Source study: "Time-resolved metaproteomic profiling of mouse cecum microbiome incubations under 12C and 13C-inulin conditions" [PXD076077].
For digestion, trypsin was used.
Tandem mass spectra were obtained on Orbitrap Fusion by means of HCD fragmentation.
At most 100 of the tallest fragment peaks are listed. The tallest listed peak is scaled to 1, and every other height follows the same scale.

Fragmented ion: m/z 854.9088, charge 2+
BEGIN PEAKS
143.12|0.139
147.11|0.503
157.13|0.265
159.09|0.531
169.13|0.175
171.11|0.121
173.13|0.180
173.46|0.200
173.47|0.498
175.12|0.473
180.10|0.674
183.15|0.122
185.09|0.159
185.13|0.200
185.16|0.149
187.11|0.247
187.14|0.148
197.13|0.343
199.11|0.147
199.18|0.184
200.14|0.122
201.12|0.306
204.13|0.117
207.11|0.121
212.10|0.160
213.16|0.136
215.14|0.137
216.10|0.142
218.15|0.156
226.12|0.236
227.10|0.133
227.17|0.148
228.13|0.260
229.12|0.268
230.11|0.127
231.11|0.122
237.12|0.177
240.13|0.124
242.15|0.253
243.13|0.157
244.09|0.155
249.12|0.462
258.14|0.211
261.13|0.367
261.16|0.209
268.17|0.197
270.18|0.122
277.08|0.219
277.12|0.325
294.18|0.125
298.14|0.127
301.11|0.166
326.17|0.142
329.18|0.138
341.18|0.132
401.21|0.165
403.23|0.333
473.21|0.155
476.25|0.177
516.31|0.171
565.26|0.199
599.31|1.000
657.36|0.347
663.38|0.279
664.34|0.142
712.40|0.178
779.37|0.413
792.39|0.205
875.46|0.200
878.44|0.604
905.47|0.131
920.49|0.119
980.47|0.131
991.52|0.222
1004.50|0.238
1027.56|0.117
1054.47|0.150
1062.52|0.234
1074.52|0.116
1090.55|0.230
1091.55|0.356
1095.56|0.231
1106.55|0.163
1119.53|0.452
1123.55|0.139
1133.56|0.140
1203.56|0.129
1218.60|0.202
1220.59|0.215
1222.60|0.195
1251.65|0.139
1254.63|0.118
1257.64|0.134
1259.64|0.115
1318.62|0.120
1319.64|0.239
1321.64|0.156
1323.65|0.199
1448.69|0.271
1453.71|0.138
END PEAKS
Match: LM[Oxidation]ETVDEYIPTPER
P(correct): 0.99
Modified residues: oxidation on M2
Molecular formula: C74H117N17O27S
Calculated mass: 1707.8026 Da
Mass error: +0.3 ppm
Intensity explained: 20%
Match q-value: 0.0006
Measured neutral mass: 1707.803 Da
Annotation:
599.31	y5
175.12	y1
1119.53	y9
261.13	b2
197.13	b2-CH4SO
1448.69	y12
1319.64	y11
1004.50	y8
1218.60	y10
875.46	y7
712.40	y6
401.21	y3
473.21	b4-H2O
326.17	b3-CH4SO